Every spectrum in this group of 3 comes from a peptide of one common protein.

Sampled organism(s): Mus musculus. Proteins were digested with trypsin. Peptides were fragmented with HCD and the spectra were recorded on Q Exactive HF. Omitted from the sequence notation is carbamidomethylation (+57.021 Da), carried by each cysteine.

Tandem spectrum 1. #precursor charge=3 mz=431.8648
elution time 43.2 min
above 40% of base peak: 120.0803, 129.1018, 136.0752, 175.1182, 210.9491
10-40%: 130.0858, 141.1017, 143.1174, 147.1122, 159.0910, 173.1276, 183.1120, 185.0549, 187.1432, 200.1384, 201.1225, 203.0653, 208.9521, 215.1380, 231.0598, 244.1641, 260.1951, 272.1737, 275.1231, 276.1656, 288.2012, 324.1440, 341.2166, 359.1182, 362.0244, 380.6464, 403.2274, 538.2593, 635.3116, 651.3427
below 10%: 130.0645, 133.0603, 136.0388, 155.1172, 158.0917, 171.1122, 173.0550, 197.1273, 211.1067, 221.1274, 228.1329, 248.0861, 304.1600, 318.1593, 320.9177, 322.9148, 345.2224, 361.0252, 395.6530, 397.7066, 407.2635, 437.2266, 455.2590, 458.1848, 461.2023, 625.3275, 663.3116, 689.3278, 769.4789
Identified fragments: 120.08: imm(F) | 129.10: y1-H2O+ | 147.11: y1+ | 341.22: y3+ | 130.09: y1-NH3+ | 359.12: b3+ | 203.07: a2+ | 231.06: b2+ | 244.16: y2+ | 689.33: y6+ | 455.26: y4+ | 625.33: y6-CH4SO+ | 458.18: b4+ | 228.13: y4++ | 171.11: y3++
Assignment: DDQVFSM(ox)NPPK (confidence 99%)

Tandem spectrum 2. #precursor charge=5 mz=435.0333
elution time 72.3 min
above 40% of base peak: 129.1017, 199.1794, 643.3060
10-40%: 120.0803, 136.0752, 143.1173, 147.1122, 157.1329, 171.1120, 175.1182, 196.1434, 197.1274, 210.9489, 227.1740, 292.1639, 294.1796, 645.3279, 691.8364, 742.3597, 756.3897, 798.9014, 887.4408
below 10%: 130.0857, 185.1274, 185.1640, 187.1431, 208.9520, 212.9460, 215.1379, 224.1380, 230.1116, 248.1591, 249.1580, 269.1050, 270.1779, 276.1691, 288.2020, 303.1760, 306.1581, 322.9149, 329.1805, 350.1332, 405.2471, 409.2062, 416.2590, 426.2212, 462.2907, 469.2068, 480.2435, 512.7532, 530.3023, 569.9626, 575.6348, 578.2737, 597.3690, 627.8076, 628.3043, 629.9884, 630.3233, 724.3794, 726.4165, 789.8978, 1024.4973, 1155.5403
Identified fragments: 129.10: y1-H2O+ | 136.08: imm(Y) | 294.18: y2+ | 143.12: a2+ | 798.90: y14++ | 147.11: y1+ | 742.36: y13++ | 171.11: b2+ | 120.08: imm(F) | 887.44: y7+ | 691.84: y12++ | 724.38: y6+ | 578.27: y9++ | 512.75: y8++ | 1024.50: y8+ | 130.09: y1-NH3+ | 575.63: y15+++ | 630.32: y16+++ isotope | 1155.54: y9+ | 405.25: y3-NH3+ | 276.17: y2-H2O+ | 629.99: y16+++ | 627.81: y10++ | 230.11: internal-TGA | 329.18: internal-TGAV | 789.90: y14-H2O++
Assignment: VAIYKLTGAVMHYGNMKFK (confidence 99%)

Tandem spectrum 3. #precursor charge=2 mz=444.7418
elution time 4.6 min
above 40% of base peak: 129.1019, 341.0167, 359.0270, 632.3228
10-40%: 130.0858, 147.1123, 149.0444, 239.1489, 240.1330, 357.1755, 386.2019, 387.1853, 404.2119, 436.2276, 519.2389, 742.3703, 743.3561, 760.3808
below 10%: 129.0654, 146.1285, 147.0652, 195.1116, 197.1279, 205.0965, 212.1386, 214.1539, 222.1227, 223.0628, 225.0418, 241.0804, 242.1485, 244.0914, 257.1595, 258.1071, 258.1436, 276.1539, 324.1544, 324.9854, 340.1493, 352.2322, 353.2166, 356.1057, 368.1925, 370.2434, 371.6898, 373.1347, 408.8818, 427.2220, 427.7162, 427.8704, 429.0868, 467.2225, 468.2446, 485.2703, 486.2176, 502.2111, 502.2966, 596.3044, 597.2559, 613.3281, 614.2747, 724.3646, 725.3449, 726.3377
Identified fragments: 129.10: y1-H2O+ | 632.32: y5+ | 760.38: y6+ | 743.36: y6-NH3+ | 519.24: y4+ | 436.23: parent-NH3++ | 240.13: b2-NH3+ | 147.11: y1+ | 742.37: b6+ | 387.19: y3-NH3+ | 130.09: y1-NH3+ | 404.21: y3+ | 386.20: y3-H2O+ | 357.18: internal-QID | 239.15: b2-H2O+ | 276.15: y2+ | 258.14: y2-H2O+ | 485.27: b4+ | 244.09: internal-DQ | 257.16: b2+ | 725.34: b6-NH3+ | 370.24: b3+ | 373.13: internal-DQE | 468.24: b4-NH3+ | 258.11: internal-QE | 486.22: internal-IDQE | 613.33: b5+ | 371.69: b6++ | 502.21: y4-NH3+ | 596.30: b5-NH3+ | 352.23: b3-H2O+ | 214.15: internal-QI-CO | 242.15: internal-QI | 724.36: b6-H2O+ | 353.22: b3-NH3+
Assignment: KQIDQEK (confidence 99%)

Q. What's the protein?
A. Myosin-4 (Myh4, Q5SX39).